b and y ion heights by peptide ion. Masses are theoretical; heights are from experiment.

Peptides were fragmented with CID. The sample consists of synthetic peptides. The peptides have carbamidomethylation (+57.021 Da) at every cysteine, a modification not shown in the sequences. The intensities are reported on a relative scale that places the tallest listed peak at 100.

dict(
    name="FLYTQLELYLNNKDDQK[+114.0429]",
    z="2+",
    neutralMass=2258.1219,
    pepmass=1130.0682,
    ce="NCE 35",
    peaks=[(975.449,100,"y7"),(1088.533,100,"y8"),(1251.596,94,"y9"),(1364.680,56,"y10"),(861.406,52,"y6"),(1493.723,43,"y11"),(1870.922,37,"b15"),(1008.540,30,"b8"),(1171.603,30,"b9"),(747.363,26,"y5"),(1606.807,26,"y12"),(1998.981,26,"y15"),(918.460,25,"y14++"),(895.456,24,"b7"),(1284.688,19,"b10"),(1755.895,18,"b14"),(878.451,16,"b14++"),(766.413,15,"b6"),(619.268,14,"y4"),(999.994,13,"y15++"),(389.214,12,"y2"),(653.329,12,"b5"),(504.241,11,"y3"),(867.936,7,"y13++"),(1398.730,7,"b11"),(1512.773,5,"b12"),(424.223,4,"b3"),(525.271,4,"b4"),(1056.534,4,"y16++"),(803.907,3,"y12++"),(935.965,3,"b15++"),(1734.866,3,"y13"),(1835.913,3,"y14"),(1640.868,2,"b13"),(682.844,1,"y10++")]
)

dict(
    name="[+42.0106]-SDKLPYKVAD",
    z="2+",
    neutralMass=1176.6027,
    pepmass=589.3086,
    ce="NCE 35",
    peaks=[(487.271,100,"b8++"),(805.445,71,"y7"),(692.361,56,"y6"),(874.467,34,"b7"),(746.372,24,"b6"),(973.535,24,"b8"),(373.690,8,"b6++"),(595.309,8,"y5"),(245.077,6,"b2"),(524.787,3,"y9++"),(1044.572,3,"b9"),(403.226,2,"y7++"),(467.274,2,"y8++"),(933.540,2,"y8"),(437.737,1,"b7++"),(1048.567,1,"y9")]
)

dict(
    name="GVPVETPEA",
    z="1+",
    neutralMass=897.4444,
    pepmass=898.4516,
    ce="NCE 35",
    peaks=[(742.362,100,"y7"),(583.309,75,"b6"),(809.404,28,"b8"),(417.198,10,"y4"),(316.150,8,"y3"),(546.241,5,"y5"),(482.261,3,"b5"),(680.361,2,"b7")]
)

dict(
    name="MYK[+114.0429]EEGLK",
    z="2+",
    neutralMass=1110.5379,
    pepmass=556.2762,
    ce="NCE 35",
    peaks=[(817.441,100,"y6"),(490.756,62,"y7++"),(575.304,45,"y5"),(537.249,37,"b3"),(980.505,21,"y7"),(409.224,19,"y6++"),(317.218,17,"y3"),(446.261,17,"y4"),(295.111,15,"b2"),(965.440,14,"b7"),(666.292,8,"b4"),(795.334,8,"b5"),(852.356,3,"b6"),(260.197,2,"y2"),(483.223,1,"b7++")]
)

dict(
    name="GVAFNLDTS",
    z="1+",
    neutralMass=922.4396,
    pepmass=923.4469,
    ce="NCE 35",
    peaks=[(818.404,100,"b8"),(717.357,37,"b7"),(602.330,30,"b6"),(696.320,19,"y6"),(767.357,19,"y7"),(489.246,8,"b5"),(549.251,8,"y5"),(375.203,3,"b4"),(435.209,2,"y4"),(866.425,2,"y8")]
)

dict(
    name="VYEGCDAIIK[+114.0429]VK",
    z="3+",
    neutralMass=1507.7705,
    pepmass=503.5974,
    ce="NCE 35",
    peaks=[(623.827,100,"y10++"),(601.403,69,"y4"),(795.298,40,"b7"),(488.319,37,"y3"),(705.358,24,"y11++"),(301.205,18,"y4++"),(263.139,17,"b2"),(908.382,17,"b8"),(559.305,16,"y9++"),(714.487,10,"y5"),(357.747,9,"y5++"),(246.181,8,"y2"),(724.261,8,"b6"),(392.182,3,"b3"),(632.306,3,"b10++"),(393.266,2,"y6++"),(449.203,2,"b4"),(450.779,2,"y7++"),(609.234,2,"b5"),(681.840,2,"b11++"),(1021.466,2,"b9")]
)

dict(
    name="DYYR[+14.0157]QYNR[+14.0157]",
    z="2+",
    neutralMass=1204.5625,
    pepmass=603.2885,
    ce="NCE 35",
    peaks=[(545.775,100,"y7++"),(594.299,51,"y4"),(1017.442,8,"b7"),(903.400,4,"b6"),(189.135,3,"y1"),(464.243,3,"y6++"),(466.241,3,"y3"),(279.098,2,"b2"),(442.161,2,"b3"),(303.178,1,"y2"),(370.672,1,"b5++"),(509.225,1,"b7++"),(740.336,1,"b5")]
)

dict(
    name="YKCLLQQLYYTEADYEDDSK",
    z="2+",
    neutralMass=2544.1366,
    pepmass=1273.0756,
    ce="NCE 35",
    peaks=[(1335.522,100,"y11"),(1498.586,98,"y12"),(1172.459,89,"y10"),(1210.629,80,"b9"),(1047.566,66,"b8"),(756.305,62,"y6"),(1611.670,56,"y13"),(1373.692,51,"b10"),(942.369,47,"y8"),(1071.411,39,"y9"),(1789.847,34,"b14"),(1867.787,30,"y15"),(1474.740,28,"b11"),(1739.728,27,"y14"),(871.332,26,"y7"),(1603.782,26,"b12"),(678.364,19,"b5"),(1674.820,19,"b13"),(806.423,18,"b6"),(934.482,16,"b7"),(1980.871,16,"y16"),(1156.507,15,"b18++"),(1127.496,13,"y18++"),(1191.544,13,"y19++"),(565.280,11,"b4"),(464.199,10,"y4"),(1952.910,7,"b15"),(452.196,5,"b3"),(593.241,5,"y5"),(737.874,5,"b11++"),(1200.023,4,"b19++"),(895.427,3,"b14++"),(990.939,3,"y16++"),(668.265,2,"y11++"),(802.395,2,"b12++"),(1041.480,2,"b16++"),(1098.993,2,"b17++"),(586.733,1,"y10++"),(976.959,1,"b15++")]
)

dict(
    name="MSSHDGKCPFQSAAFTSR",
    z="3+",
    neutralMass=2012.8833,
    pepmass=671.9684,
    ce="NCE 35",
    peaks=[(739.373,100,"y7"),(786.367,60,"y14++"),(728.854,58,"y13++"),(581.304,56,"y5"),(867.432,55,"y8"),(652.341,49,"y6"),(574.237,48,"b10++"),(638.266,47,"b11++"),(558.198,38,"b5"),(556.280,36,"y10++"),(636.296,36,"y11++"),(510.267,34,"y4"),(854.897,34,"y15++"),(717.300,24,"b13++"),(898.413,24,"y16++"),(615.219,20,"b6"),(743.314,20,"b7"),(507.754,17,"y9++"),(1111.553,17,"y10"),(903.345,14,"b8"),(443.171,11,"b4"),(500.702,10,"b9++"),(700.343,10,"y12++"),(826.353,10,"b15++"),(363.199,9,"y3"),(452.176,9,"b8++"),(941.929,9,"y17++"),(1014.500,9,"y9"),(752.819,8,"b14++"),(876.877,8,"b16++"),(1147.466,6,"b10"),(1271.584,6,"y11"),(262.151,5,"y2"),(920.393,5,"b17++"),(326.674,3,"y6++"),(370.190,3,"y7++"),(434.220,3,"y8++"),(306.112,2,"b3"),(372.161,2,"b7++"),(681.782,2,"b12++"),(1000.398,2,"b9"),(219.080,1,"b2"),(255.637,1,"y4++")]
)

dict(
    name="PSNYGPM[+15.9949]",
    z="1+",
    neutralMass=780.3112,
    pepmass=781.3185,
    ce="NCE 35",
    peaks=[(263.106,100,"y2"),(483.191,89,"y4"),(320.127,75,"y3"),(462.198,75,"b4"),(519.220,60,"b5"),(597.234,47,"y5"),(616.273,29,"b6"),(299.135,22,"b3"),(684.266,11,"y6")]
)

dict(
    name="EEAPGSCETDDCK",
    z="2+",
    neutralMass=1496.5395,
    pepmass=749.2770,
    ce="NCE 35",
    peaks=[(584.716,100,"y10++"),(620.234,29,"y11++"),(1168.425,17,"y10"),(731.266,7,"b7"),(927.318,5,"y7"),(307.143,4,"y2"),(638.245,3,"y5"),(767.288,3,"y6"),(330.130,2,"b3"),(422.170,2,"y3"),(537.197,2,"y4"),(1014.350,2,"y8"),(1071.372,2,"y9"),(1191.411,2,"b11"),(1239.462,2,"y11")]
)

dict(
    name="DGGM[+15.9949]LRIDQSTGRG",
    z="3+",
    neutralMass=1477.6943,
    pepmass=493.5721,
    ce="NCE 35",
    peaks=[(551.802,100,"y10++"),(390.210,84,"y4"),(477.242,64,"y5"),(437.708,59,"b8++"),(653.830,57,"y12++"),(605.300,36,"y6"),(625.320,29,"y11++"),(377.113,23,"b4"),(545.253,21,"b10++"),(417.209,20,"y8++"),(289.162,16,"y3"),(646.298,14,"b6"),(720.327,14,"y7"),(360.667,12,"y7++"),(230.077,11,"b3"),(380.195,11,"b7++"),(874.409,11,"b8"),(303.154,9,"y6++"),(323.652,9,"b6++"),(173.056,7,"b2"),(759.382,7,"b7"),(501.737,5,"b9++"),(702.338,5,"b13++"),(833.411,5,"y8"),(595.777,4,"b11++"),(239.124,2,"y5++"),(624.288,2,"b12++")]
)

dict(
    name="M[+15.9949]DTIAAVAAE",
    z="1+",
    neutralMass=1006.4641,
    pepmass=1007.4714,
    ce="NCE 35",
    peaks=[(860.418,100,"b9"),(718.344,53,"b7"),(789.381,52,"b8"),(619.276,17,"b6"),(531.277,6,"y6"),(548.238,6,"b5"),(745.409,5,"y8"),(644.361,2,"y7"),(364.117,1,"b3"),(477.201,1,"b4")]
)